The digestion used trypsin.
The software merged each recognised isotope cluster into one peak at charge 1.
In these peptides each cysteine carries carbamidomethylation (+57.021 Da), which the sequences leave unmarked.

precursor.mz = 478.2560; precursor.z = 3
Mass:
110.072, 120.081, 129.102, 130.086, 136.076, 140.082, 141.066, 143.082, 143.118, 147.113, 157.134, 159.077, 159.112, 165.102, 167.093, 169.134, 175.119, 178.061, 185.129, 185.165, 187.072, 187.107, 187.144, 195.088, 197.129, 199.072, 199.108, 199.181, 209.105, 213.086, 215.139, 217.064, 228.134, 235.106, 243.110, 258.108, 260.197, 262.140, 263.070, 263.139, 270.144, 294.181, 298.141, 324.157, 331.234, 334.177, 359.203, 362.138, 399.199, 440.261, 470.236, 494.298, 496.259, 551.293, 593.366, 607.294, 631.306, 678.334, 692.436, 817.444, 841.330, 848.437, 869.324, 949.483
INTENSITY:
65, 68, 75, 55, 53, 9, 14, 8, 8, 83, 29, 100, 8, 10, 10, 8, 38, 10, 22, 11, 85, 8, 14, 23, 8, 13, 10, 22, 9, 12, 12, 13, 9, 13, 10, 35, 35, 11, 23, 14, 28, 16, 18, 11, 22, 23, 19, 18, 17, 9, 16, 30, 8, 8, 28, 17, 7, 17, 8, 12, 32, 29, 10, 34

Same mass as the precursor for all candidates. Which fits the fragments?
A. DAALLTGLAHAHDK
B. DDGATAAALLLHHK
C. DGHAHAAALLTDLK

A, namely DAALLTGLAHAHDK.

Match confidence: 99%
Annotation: {"imm H": 110.072, "y1-18": 129.102, "y1-17": 130.086, "y1": 147.113, "a2": 159.077, "b2": 187.072, "b3": 258.108, "y2": 262.140, "y3": 399.199, "y4": 470.236, "y5": 607.294, "y6": 678.334, "y8": 848.437, "y9": 949.483}